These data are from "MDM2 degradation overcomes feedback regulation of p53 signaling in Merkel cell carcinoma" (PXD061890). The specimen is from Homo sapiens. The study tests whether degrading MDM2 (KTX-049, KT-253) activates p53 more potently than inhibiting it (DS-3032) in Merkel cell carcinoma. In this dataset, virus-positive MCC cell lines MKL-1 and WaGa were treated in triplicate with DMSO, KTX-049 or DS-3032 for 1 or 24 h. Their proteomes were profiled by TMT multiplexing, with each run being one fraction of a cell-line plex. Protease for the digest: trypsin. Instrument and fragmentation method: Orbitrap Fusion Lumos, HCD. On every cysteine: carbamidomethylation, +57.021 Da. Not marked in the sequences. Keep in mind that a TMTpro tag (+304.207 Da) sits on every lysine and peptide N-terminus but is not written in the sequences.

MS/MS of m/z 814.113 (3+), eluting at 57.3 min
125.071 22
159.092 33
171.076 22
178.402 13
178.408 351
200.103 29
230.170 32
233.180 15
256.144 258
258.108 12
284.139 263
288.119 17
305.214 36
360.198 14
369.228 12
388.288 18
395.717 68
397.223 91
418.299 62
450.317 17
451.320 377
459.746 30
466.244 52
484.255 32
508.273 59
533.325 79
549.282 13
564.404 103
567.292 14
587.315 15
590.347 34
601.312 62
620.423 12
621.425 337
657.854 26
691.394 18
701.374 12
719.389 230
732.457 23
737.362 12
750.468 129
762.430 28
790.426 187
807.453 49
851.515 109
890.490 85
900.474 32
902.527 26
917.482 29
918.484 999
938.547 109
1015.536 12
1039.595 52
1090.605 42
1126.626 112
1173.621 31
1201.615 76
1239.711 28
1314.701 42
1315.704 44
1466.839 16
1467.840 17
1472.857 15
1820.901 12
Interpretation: IN[+0.9840]GEAQPWLSTSTEGLK
Match probability: 99%
PTMs: deamidation on N2; Elemental formula: C96[13C]14H176N22[15N]4O35; Bond coverage: 16 of 16; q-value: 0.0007; From protein: Interferon regulatory factor 2-binding protein 2 (IRF2BP2, Q7Z5L9); Protein positions: 372-388; Taxon: Homo sapiens; Neutral mass: 2439.317 Da; Order not shown by the fragments: none
Fragment annotation: 159.092: imm. W | 200.103: internal AQ | 256.144: internal PW-CO | 258.108: internal GEA | 284.139: internal PW | 288.119: internal TEG | 305.214: intact tag | 397.223: internal PWL | 418.299: b1 | 451.320: y1 | 484.255: internal PWLS | 533.325: b2 | 564.404: y2 | 590.347: b3 | 621.425: y3 | 691.394: a4 | 701.374: b4-H2O | 719.389: b4 | 732.457: y4-H2O | 750.468: y4 | 762.430: a5 | 790.426: b5 | 851.515: y5 | 890.490: a6 | 900.474: b6-H2O | 917.482: y14-NH3++ | 918.484: b6 | 938.547: y6 | 1015.536: b7 | 1039.595: y7 | 1126.626: y8 | 1173.621: a8 | 1201.615: b8 | 1239.711: y9 | 1314.701: b9 | 1315.704: b9 iso1